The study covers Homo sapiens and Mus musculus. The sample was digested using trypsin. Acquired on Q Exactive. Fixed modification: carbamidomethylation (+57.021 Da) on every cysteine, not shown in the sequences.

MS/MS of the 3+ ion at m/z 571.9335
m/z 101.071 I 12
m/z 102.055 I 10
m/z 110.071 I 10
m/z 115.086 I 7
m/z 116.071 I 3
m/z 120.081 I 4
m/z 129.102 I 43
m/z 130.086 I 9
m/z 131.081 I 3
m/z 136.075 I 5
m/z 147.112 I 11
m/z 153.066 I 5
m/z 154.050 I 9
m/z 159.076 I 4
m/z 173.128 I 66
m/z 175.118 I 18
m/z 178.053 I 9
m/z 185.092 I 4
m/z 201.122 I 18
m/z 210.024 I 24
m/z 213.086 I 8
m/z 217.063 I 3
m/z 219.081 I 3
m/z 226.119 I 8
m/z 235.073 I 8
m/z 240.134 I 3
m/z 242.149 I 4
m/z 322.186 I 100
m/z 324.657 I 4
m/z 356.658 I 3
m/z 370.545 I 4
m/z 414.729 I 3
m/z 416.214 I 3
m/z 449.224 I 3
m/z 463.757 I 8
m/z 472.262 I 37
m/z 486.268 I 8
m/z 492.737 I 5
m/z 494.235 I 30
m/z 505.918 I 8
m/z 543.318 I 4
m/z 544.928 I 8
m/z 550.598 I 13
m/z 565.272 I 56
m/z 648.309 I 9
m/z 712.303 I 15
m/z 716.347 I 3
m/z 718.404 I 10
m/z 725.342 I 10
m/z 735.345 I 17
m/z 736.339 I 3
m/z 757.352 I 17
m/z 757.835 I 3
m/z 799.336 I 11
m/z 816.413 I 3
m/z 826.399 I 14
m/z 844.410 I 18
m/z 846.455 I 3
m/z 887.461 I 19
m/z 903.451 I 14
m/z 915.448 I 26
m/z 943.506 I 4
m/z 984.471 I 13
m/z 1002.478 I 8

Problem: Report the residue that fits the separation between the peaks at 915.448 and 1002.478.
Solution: For a gap of 87.030, the match is serine (S), with residue mass 87.032.

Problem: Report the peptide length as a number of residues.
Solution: The peptide is 16 residues long.

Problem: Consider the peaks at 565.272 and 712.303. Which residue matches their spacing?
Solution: The residue matching the gap of 147.031 is methionine (M) with oxidation, residue mass 147.035.

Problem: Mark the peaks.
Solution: 102.055 is immonium E, 120.081 is immonium F, 131.081 is internal SA-CO, 159.076 is internal SA, 173.128 is a2, 175.118 is y1, 185.092 is internal PS, 201.122 is b2, 217.063 is internal SM[+15.9949]-H2O, 219.081 is internal M[+15.9949]A, 235.073 is internal SM[+15.9949], 322.186 is y2, 324.657 is y6-CH4SO^2, 356.658 is y6^2, 449.224 is b9-H2O^2, 486.268 is b4, 492.737 is b10-H2O^2, 494.235 is y4, 550.598 is p-CH4SO^3, 565.272 is y5, 648.309 is y6-CH4SO, 712.303 is y6, 799.336 is y7, 816.413 is a8, 826.399 is b8-H2O, 844.410 is b8, 915.448 is b9, 984.471 is b10-H2O, 1002.478 is b10

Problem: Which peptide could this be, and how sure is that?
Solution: {"SLERPSSSASM[+15.9949]AGDFR": 0.99}

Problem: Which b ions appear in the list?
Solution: b2, b4, b8, b9 and b10.

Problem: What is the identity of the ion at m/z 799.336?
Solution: m/z 799.336 = y7; the last 7 residues (SMAGDFR), charge 1+.

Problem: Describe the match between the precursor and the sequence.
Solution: Taking 571.9335 as the calculated m/z, the error equals -0.1 ppm.